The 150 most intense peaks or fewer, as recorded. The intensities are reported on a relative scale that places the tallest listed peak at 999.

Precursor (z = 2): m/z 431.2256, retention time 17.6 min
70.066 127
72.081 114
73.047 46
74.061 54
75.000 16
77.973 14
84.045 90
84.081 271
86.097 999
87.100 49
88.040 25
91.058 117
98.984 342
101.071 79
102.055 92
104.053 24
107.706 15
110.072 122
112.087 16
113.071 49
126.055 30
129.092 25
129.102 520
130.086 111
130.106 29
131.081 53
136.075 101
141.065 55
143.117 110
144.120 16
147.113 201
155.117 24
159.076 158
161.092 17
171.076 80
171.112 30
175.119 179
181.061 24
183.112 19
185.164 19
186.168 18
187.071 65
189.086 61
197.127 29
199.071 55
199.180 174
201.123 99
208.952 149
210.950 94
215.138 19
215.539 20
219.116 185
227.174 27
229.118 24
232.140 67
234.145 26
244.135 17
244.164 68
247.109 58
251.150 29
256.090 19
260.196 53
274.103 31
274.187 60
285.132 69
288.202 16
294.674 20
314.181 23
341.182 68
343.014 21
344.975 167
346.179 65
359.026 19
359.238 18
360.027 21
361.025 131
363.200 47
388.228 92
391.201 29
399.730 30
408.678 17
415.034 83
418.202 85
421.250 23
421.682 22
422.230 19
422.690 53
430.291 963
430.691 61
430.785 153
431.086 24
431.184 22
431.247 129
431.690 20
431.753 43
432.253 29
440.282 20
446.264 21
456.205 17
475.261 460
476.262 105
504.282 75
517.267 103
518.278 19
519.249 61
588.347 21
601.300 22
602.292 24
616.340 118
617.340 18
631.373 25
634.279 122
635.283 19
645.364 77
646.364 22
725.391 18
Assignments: 175.119 y1; 274.187 y2; 388.228 y3; 475.261 y4; 588.347 y5; 294.674 y5++; 645.364 y6; 274.103 b3; 314.181 y6-H2O++; 199.071 b2-H2O; 256.090 b3-H2O; 456.205 b5-H2O; 102.055 a1; 189.086 a2; 72.081 imm(V); 84.045 imm(E-H2O); 86.097 imm(L/I); 112.087 imm(R-NH3); 87.100 imm(L/I) isotope; 476.262 y4 isotope; 646.364 y6 isotope
Rank 1: ESGLSNVR
Conf.: 0.99
Lower-ranked matches: nothing close
Mods: none
Elemental formula: C34H60N12O14
Calculated monoisotopic mass: 860.4352 Da
Explained intensity: 26%
Backbone bonds with an ion: 6 of 7
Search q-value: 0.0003
Order not shown by the fragments: E1-S2

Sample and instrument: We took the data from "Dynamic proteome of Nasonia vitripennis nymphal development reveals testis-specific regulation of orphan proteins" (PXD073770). Sample: Nasonia vitripennis. The sample was digested using trypsin. Spectrometer: Q Exactive HF.